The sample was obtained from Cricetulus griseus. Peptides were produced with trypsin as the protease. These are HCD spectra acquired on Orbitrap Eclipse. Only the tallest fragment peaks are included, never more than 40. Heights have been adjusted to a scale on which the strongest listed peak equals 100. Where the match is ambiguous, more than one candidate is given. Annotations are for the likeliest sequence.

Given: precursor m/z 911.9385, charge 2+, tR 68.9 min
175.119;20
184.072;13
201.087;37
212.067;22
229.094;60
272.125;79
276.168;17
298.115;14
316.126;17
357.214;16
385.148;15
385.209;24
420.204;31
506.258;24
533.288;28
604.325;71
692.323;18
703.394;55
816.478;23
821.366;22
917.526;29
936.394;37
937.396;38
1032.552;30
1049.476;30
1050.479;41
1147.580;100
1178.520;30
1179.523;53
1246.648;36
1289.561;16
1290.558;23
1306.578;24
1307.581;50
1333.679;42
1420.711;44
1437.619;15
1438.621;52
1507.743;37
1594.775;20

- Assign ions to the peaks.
  y1 (175.12), b2-NH3 (212.07), b2 (229.09), b3-H2O (298.12), b3 (316.13), b4-H2O (385.15), y3 (420.20), y4 (533.29), y5 (604.33), y6 (703.39), y7 (816.48), y8 (917.53), y9 (1032.55), y10 (1147.58), y11 (1246.65), y12 (1333.68), y13 (1420.71), y14 (1507.74), y15 (1594.78)

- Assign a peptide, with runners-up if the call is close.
  NNSSSSVDDTIVALNMR, probability 99%
Likely also present: AEALMQELDEADTETR (2+), giving b2 (201.09), b3 (272.13), y2 (276.17), b4 (385.21), y4 (506.26), y6 (692.32), y7 (821.37), y8 (936.39), y9 (1049.48), y10 (1178.52), y11 (1306.58), y12 (1437.62)